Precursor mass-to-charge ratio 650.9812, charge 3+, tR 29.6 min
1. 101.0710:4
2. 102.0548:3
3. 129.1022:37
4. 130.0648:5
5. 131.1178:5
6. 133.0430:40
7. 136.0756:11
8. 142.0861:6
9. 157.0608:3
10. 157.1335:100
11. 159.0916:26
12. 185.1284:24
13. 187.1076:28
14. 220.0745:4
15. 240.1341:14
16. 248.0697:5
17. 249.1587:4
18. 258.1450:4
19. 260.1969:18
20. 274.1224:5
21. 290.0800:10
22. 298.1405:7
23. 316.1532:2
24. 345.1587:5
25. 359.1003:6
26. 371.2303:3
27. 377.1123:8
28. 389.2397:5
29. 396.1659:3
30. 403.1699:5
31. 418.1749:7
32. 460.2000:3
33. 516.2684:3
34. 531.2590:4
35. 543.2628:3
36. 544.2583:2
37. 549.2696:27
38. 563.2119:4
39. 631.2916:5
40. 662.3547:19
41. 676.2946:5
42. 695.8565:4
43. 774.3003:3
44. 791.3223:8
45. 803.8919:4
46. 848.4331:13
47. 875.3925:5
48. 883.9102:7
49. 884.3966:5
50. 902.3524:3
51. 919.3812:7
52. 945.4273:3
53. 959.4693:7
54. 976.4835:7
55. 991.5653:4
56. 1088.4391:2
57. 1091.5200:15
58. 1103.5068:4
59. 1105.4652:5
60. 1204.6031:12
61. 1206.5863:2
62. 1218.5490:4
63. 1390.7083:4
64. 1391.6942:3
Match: ALC(+57.02)SEK(+58.01)LDQWLC(+57.02)EKL [moderate]
Neutral mass: 1949.922 Da
Ions assigned: 101.07 immonium Q, 102.05 immonium E, 133.04 immonium C(cam), 157.13 a2+, 159.09 immonium W, 185.13 b2+, 220.07 internal-C(+57.02)S-CO, 240.13 internal-EK-H2O, 248.07 internal-C(+57.02)S, 258.15 internal-EK, 260.20 y2+, 274.12 internal-LC(+57.02), 290.08 internal-C(+57.02)E, 298.14 internal-EK(+58.01)-H2O, 316.15 internal-EK(+58.01), 345.16 b3+, 359.10 internal-C(+57.02)SE-H2O, 371.23 y3-H2O+, 377.11 internal-C(+57.02)SE, 389.24 y3+, 418.17 internal-C(+57.02)EK, 460.20 internal-WLC(+57.02), 516.27 internal-SEK(+58.01)L, 531.26 y4-H2O+, 544.26 internal-EK(+58.01)LD, 549.27 y4+, 563.21 internal-C(+57.02)SEK(+58.01), 662.35 y5+, 695.86 y10++, 803.89 y12++, 848.43 y6+, 875.39 y13-NH3++, 883.91 y13++, 959.47 y7-NH3+, 976.48 y7+, 1091.52 y8+, 1103.51 b9+, 1204.60 y9+, 1390.71 y10+

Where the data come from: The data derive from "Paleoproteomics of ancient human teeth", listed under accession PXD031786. The analysed material came from Homo sapiens. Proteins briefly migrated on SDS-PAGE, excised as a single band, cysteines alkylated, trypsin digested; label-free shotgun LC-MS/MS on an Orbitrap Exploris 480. Proteins were cut into peptides with trypsin. Acquisition instrument: Orbitrap Exploris 480.